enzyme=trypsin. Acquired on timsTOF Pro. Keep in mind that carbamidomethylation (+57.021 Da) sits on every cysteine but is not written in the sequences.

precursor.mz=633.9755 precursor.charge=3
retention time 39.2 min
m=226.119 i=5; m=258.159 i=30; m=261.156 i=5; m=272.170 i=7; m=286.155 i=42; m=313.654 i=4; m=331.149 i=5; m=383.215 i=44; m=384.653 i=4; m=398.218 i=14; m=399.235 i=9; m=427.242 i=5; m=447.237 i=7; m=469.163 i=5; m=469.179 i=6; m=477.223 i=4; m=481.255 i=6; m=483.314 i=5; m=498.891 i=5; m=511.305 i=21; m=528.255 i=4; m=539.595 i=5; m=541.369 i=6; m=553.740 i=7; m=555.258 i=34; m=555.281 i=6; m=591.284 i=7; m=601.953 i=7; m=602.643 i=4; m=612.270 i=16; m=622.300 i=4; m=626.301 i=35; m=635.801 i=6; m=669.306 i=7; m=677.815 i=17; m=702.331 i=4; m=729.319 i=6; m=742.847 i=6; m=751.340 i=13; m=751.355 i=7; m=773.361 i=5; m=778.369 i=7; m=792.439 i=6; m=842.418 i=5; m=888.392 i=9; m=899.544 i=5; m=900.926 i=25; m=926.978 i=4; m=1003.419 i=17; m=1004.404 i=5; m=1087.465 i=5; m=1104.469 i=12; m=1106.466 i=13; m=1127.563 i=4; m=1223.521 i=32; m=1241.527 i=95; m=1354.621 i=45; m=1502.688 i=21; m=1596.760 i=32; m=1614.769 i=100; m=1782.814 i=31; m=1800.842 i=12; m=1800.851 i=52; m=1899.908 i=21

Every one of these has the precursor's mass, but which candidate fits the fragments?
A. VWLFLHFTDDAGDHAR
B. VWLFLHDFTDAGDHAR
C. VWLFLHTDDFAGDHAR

The peptide is VWLFLHTDDFAGDHAR (C). Matching the b and y ions to the spectrum gives 14 for A, 14 for B and 18 for C.

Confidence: 99%
Fragment ions: 383.22 -> y3 | 555.26 -> y5 | 626.30 -> y6 | 313.65 -> y6^2+ | 773.36 -> y7 | 888.39 -> y8 | 1003.42 -> y9 | 1104.47 -> y10 | 1241.53 -> y11 | 1354.62 -> y12 | 677.82 -> y12^2+ | 751.34 -> y13^2+ | 1614.77 -> y14 | 1800.84 -> y15 | 900.93 -> y15^2+ | 286.16 -> b2 | 399.24 -> b3 | 1127.56 -> b9 | 1223.52 -> y11-H2O | 612.27 -> y11-H2O^2+ | 669.31 -> y12-NH3^2+ | 1596.76 -> y14-H2O | 1782.81 -> y15-H2O | 555.28 -> b9-H2O^2+ | 258.16 -> a2 | 1899.91 -> precursor | 398.22 -> FLH internal | 447.24 -> WLF internal | 511.31 -> LFLH internal